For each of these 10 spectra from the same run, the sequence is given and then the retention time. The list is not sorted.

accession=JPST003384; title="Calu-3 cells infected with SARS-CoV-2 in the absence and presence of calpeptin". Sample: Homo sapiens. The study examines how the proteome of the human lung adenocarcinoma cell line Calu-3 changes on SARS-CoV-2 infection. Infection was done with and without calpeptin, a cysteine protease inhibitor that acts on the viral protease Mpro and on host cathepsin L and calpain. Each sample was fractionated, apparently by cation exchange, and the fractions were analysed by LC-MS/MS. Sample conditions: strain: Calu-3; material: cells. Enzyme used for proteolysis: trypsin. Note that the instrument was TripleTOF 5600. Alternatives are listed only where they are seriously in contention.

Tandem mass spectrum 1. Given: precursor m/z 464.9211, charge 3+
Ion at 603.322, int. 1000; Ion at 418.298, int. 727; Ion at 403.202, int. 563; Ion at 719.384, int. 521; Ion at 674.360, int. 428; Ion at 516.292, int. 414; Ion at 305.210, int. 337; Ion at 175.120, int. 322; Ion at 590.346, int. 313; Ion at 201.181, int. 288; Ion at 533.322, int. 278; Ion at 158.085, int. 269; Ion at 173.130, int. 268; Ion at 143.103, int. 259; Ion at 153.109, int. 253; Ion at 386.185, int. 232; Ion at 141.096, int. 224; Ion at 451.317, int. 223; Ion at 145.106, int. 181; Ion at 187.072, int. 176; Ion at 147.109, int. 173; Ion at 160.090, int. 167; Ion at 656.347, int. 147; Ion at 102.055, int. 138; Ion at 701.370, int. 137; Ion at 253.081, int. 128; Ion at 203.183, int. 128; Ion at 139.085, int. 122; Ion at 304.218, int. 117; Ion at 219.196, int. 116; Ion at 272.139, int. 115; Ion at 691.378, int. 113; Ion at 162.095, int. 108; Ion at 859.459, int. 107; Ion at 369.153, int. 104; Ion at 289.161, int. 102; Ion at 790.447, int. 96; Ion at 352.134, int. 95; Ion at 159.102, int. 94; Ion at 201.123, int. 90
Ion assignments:
y1 175.120
y2 289.161
y3 403.202
y4 516.292
y5 603.322
y6 674.360
b1 418.298
b2 533.322
b3 590.346
b4 719.384
y2-NH3 272.139
y3-NH3 386.185
y6-H2O 656.347
b4-H2O 701.370
b6-H2O 859.459
int(SI-CO) 173.130
int(GE) 187.072
int(SI) 201.123
imm E 102.055
cleaved tag 305.210
Top candidate: (itraq8)-LDGEASINNR
Estimated confidence: probable
Recorded at 30.9 min

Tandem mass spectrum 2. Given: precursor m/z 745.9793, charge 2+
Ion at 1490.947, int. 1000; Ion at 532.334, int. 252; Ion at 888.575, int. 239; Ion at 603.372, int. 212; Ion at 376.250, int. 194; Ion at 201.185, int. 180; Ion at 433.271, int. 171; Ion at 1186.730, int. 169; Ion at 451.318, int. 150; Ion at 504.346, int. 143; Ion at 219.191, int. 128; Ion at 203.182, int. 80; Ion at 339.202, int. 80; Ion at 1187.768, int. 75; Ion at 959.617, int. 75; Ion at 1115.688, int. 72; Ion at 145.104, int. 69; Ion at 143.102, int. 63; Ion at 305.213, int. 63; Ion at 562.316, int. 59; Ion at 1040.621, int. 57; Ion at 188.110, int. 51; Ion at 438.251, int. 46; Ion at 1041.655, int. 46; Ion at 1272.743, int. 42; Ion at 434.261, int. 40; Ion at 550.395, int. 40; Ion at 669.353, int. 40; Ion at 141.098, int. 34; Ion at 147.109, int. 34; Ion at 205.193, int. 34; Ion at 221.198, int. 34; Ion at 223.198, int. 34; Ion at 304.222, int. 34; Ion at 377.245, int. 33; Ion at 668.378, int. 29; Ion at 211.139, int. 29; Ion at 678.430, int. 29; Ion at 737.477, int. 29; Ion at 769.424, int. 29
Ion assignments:
y1 451.318
y2 550.395
y5 888.575
y6 959.617
y8 1115.688
b1 376.250
b2 433.271
b3 532.334
b4 603.372
b8 1040.621
y7-NH3 1041.655
a3 504.346
prec-NH3(2+) 737.477
prec 1490.947
int(PLQ) 339.202
cleaved tag 305.213
Top candidate: (itraq8)-AGVAPLQVK(itraq8)
Estimated confidence: secure
Recorded at 36.8 min

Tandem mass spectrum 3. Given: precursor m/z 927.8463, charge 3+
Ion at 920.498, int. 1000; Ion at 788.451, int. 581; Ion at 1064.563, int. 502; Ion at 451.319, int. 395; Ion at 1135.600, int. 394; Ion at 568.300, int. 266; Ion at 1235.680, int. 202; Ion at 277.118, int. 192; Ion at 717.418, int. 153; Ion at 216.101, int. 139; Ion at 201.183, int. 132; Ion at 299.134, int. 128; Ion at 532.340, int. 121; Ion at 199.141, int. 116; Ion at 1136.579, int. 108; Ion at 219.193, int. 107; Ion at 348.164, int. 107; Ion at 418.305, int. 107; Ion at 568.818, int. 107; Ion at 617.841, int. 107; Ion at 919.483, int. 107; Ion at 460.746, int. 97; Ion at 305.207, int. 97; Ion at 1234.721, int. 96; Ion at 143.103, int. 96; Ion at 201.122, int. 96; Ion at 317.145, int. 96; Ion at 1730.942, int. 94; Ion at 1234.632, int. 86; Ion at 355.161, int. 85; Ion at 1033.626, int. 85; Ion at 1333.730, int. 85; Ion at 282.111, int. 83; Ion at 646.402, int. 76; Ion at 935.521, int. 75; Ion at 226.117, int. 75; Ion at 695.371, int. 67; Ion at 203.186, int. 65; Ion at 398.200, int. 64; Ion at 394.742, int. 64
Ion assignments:
y1 451.319
y5 920.498
y5(2+) 460.746
b2 532.340
b4 717.418
b5 788.451
b6 935.521
b7 1064.563
b8 1135.600
b10 1333.730
b14-H2O 1730.942
int(VT) 201.122
int(PQ) 226.117
int(FE) 277.118
int(TNT-H2O) 299.134
int(TNT) 317.145
int(PQE) 355.161
Top candidate: (itraq8)-INNAAFEAVVVTNTIPQEDK(itraq8)
Estimated confidence: secure
Recorded at 52.9 min

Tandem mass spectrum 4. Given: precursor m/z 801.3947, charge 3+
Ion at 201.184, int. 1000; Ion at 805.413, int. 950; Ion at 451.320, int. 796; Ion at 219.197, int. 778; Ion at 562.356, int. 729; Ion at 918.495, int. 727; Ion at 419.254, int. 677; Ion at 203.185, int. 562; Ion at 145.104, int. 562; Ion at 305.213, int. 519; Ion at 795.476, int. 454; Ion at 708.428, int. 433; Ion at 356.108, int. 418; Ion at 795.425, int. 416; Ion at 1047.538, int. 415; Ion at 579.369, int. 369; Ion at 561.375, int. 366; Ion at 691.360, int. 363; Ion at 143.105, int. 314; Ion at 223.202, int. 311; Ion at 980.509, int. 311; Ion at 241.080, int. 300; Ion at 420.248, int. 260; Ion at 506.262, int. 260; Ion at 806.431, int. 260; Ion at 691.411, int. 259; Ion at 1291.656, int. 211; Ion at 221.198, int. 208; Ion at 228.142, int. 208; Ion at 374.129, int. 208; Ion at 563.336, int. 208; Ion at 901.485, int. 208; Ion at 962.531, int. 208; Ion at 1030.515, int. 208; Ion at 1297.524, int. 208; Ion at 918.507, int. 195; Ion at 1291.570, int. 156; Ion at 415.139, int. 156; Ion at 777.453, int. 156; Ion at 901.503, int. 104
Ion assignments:
y1 451.320
y2 579.369
y3 708.428
b1 419.254
b4 691.360
b5 805.413
b6 918.495
b7 1047.538
y2-NH3 562.356
y4-H2O 777.453
y6-H2O 962.531
b6-NH3 901.485
b7-NH3 1030.515
cleaved tag 305.213
Top candidate: (itraq8)-NSGQNLEEDMGQSEQK(itraq8)
Estimated confidence: secure
Recorded at 33.8 min

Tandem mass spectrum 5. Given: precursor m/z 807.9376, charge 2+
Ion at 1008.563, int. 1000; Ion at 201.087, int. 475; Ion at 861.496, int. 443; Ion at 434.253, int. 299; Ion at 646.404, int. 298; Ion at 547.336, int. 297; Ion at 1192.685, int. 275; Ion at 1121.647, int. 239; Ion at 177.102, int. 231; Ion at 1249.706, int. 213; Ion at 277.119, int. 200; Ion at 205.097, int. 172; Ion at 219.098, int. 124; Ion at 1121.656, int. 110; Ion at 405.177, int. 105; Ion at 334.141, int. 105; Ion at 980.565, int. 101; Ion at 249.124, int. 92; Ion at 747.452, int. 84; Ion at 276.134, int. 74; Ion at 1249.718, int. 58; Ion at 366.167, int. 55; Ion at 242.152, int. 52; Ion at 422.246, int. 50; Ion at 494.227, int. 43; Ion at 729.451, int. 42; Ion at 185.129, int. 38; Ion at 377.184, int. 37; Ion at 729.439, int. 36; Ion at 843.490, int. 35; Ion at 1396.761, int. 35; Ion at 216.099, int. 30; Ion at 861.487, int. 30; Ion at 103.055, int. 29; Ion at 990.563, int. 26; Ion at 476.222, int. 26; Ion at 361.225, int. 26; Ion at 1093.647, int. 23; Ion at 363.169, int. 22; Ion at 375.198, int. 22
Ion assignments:
y2 219.098
y3 366.167
y5 494.227
b1 434.253
b2 547.336
b3 646.404
b4 747.452
b5 861.496
b6 1008.563
b7 1121.647
b8 1192.685
b9 1249.706
b10 1396.761
y2-H2O 201.087
y4-H2O 405.177
b4-H2O 729.439
b5-H2O 843.490
b6-H2O 990.563
a6 980.565
a7 1093.647
int(GF-CO) 177.102
int(LA) 185.129
int(GF) 205.097
int(TN) 216.099
int(FE-CO) 249.124
int(AGF) 276.134
int(FE) 277.119
int(GFE) 334.141
Top candidate: (itraq8)-EIVTNFLAGFEA
Estimated confidence: secure
Recorded at 67.3 min

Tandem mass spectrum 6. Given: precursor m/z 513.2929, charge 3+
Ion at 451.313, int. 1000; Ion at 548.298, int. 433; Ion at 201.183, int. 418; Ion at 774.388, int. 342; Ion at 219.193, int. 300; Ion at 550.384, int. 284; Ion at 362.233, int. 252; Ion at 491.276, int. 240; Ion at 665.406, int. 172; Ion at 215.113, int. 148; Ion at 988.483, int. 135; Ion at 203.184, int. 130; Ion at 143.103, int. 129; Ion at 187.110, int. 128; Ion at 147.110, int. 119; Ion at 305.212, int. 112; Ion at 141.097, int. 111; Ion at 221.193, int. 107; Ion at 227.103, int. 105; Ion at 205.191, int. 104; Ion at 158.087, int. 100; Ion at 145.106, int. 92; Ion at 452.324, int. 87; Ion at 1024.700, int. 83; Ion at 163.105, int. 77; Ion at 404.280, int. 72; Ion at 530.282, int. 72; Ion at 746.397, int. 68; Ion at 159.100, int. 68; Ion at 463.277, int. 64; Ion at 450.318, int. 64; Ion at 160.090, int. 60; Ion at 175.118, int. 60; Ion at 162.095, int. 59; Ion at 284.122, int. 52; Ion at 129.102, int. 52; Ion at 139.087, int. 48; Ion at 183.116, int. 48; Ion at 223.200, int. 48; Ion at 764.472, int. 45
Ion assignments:
y1 451.313
y2 550.384
y3 665.406
y4 764.472
b1 362.233
b2 491.276
b3 548.298
b5 774.388
b7 988.483
b3-H2O 530.282
a2 463.277
a5 746.397
int(PE) 227.103
int(EGP) 284.122
cleaved tag 305.212
Top candidate: (itraq8)-GEGPEVDVK(itraq8)
Estimated confidence: secure
Recorded at 31.1 min

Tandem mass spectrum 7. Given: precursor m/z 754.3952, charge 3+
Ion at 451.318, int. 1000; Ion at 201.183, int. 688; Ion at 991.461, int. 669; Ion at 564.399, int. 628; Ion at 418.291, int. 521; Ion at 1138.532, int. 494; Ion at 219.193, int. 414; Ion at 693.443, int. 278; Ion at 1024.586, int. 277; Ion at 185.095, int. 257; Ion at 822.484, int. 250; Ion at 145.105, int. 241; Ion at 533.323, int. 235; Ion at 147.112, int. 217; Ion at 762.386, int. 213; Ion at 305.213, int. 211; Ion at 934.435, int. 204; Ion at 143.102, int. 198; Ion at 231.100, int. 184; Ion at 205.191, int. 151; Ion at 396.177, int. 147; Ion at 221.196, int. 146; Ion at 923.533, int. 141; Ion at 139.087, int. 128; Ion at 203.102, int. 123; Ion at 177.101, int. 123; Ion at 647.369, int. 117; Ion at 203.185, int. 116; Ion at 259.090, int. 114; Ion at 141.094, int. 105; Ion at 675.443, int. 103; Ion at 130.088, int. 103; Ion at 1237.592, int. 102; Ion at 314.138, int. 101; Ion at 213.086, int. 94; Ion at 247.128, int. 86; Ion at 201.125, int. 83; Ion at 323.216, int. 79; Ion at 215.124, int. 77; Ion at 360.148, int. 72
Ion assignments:
y1 451.318
y2 564.399
y3 693.443
y4 822.484
y5 923.533
y6 1024.586
b1 418.291
b2 533.323
b3 647.369
b4 762.386
b6 934.435
b7 991.461
b8 1138.532
b9 1237.592
y3-H2O 675.443
int(TT) 203.102
int(EE) 259.090
cleaved tag 305.213
Top candidate: (itraq8)-IDNDGDGFVTTEELK(itraq8)
Estimated confidence: secure
Recorded at 44.3 min

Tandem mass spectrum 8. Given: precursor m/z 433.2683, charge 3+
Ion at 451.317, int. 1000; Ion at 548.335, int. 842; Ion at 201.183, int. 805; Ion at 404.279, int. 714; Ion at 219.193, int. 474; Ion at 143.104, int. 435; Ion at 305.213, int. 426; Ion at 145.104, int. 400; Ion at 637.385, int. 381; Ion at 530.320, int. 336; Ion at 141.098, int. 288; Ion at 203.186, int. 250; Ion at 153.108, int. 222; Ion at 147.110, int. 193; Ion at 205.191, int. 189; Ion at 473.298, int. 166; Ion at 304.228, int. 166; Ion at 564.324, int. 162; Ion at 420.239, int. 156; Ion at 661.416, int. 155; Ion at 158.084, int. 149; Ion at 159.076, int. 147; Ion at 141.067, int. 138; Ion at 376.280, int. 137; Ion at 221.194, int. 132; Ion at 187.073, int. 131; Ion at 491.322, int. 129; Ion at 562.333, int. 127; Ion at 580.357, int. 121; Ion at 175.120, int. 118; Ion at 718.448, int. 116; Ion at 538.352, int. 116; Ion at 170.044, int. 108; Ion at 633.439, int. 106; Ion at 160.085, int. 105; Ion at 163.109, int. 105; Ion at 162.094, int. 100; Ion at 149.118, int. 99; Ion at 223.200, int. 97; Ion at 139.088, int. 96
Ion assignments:
y1 451.317
y2 580.357
y3 637.385
b1 404.279
b2 491.322
b3 548.335
b4 661.416
b5 718.448
b2-H2O 473.298
b3-H2O 530.320
a1 376.280
int(GE-CO) 159.076
int(GE) 187.073
cleaved tag 305.213
Top candidate: (itraq8)-VSGLGEK(itraq8)
Estimated confidence: secure
Recorded at 32.2 min

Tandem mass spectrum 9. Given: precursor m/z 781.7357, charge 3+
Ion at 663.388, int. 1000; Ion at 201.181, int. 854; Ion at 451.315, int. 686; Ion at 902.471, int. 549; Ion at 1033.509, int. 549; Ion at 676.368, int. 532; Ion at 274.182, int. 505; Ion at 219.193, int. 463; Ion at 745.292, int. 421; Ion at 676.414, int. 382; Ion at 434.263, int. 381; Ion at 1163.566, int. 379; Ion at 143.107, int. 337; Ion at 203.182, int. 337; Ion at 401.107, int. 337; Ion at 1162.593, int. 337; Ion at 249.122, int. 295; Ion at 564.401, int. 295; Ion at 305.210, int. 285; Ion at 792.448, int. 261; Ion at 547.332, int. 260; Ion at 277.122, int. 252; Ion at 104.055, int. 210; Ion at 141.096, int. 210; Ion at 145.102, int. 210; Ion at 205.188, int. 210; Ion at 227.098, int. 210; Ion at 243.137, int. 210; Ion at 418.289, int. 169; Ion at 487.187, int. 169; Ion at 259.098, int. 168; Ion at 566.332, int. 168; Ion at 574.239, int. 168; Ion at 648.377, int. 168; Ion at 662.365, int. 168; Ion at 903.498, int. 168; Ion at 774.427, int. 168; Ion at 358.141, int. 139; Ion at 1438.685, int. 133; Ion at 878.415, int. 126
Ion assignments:
y1 451.315
y2 566.332
y3 663.388
y4 792.448
b1 434.263
b2 547.332
b3 676.368
b5 902.471
b6 1033.509
b9 1438.685
y4-H2O 774.427
a3 648.377
int(PEM) 358.141
imm M 104.055
cleaved tag 305.210
Top candidate: (itraq8)-ELEPEMEFEIEPDK(itraq8)
Estimated confidence: secure
Recorded at 49.7 min

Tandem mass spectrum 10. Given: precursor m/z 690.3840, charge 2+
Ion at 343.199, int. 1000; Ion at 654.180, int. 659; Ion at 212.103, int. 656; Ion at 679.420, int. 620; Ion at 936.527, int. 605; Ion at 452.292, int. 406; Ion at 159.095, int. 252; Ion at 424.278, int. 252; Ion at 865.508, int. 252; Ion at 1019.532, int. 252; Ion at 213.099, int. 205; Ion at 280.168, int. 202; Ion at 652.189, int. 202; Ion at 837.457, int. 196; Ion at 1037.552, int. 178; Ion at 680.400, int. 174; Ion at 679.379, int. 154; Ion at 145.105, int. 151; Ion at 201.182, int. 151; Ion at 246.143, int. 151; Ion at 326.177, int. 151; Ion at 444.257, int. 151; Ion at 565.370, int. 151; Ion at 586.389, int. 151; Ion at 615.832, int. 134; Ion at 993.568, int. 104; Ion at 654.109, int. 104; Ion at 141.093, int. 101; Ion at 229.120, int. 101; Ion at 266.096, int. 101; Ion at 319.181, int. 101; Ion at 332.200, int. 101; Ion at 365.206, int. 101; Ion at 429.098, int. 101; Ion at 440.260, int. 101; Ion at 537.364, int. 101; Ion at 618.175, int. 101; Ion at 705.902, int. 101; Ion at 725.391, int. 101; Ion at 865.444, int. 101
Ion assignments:
y2 246.143
y3 343.199
b2 565.370
b3 679.420
b5 936.527
b6 1037.552
y2-NH3 229.120
y3-NH3 326.177
a1 424.278
a2 537.364
Top candidate: (itraq8)-FLNWATPNL
Estimated confidence: secure
Recorded at 62.7 min